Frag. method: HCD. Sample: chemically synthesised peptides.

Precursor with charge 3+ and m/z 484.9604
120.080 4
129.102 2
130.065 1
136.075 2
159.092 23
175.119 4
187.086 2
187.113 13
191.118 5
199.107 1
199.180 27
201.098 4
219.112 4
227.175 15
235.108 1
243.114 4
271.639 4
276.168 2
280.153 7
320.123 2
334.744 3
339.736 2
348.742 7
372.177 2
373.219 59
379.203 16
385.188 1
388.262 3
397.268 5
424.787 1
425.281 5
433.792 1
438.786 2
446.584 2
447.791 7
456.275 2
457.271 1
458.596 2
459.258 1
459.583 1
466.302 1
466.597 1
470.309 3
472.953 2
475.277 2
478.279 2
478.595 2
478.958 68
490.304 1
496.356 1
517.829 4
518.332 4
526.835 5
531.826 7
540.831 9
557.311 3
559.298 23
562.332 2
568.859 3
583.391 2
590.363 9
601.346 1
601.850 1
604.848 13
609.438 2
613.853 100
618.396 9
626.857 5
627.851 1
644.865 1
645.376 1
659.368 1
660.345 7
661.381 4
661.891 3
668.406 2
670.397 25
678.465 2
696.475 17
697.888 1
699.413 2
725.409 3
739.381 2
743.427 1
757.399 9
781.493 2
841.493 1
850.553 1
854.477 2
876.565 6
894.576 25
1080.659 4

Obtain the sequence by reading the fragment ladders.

The precursor ion (m/z 484.9604, charge 3+) has a neutral mass of 1451.859 Da.

The y ions, taken from the C-terminus, build up from water plus a proton (19.018):
y1 175.119: +156.101 = R
y2 276.168: +101.049 = T
y3 373.219: +97.051 = P
y4 559.298: +186.079 = W
y5 660.345: +101.047 = T
y6 757.399: +97.054 = P
The last y ion falls 695.47 short of MH+, which corresponds to a stretch of undetermined residues

The b ions, taken from the N-terminus, build up from a proton (1.007):
b2 227.175: +226.168 = perhaps L/I + L/I
b4 496.356: +269.181 = a gap that may be L/I + R (this step gives no order)
b5 609.438: +113.082 = L/I
b6 696.475: +87.037 = S
b8 894.576: +198.101 = a gap that may be P + T (this step gives no order)
b9 1080.659: +186.083 = W
Remaining mass between the last b ion and MH+ - H2O: 354.20 = a stretch of undetermined residues

Combined: <gap 226.168><gap 269.181>LSPTWPTR. These steps give only the mass of each gap. Mass does not tell L from I, so L stands for either.

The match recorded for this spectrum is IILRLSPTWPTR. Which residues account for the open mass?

II weighs 226.168, for the gap of 226.168.
LR weighs 269.185, for the gap of 269.181.
Its calculated mass is 1451.861 Da, and the precursor gives 1451.859.

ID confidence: 0.99
Interpreted peaks:
  159.092 W immonium
  175.119 y1
  187.113 y3^2+
  199.107 internal-PT
  199.180 a2
  227.175 b2
  271.639 y4-NH3^2+
  276.168 y2
  280.153 y4^2+
  339.736 b6-H2O^2+
  348.742 b6^2+
  373.219 y3
  379.203 y6^2+
  385.188 internal-PTW
  388.262 b7-H2O^2+
  397.268 b7^2+
  438.786 b8-H2O^2+
  447.791 b8^2+
  470.309 internal-LRLS
  478.958 prec-H2O^3+
  496.356 b4
  531.826 b9-H2O^2+
  540.831 b9^2+
  557.311 y9^2+
  559.298 y4
  604.848 y10-H2O^2+
  609.438 b5
  613.853 y10^2+
  660.345 y5
  670.397 y11^2+
  678.465 b6-H2O
  696.475 b6
  739.381 y6-H2O
  757.399 y6
  876.565 b8-H2O
  894.576 b8
  1080.659 b9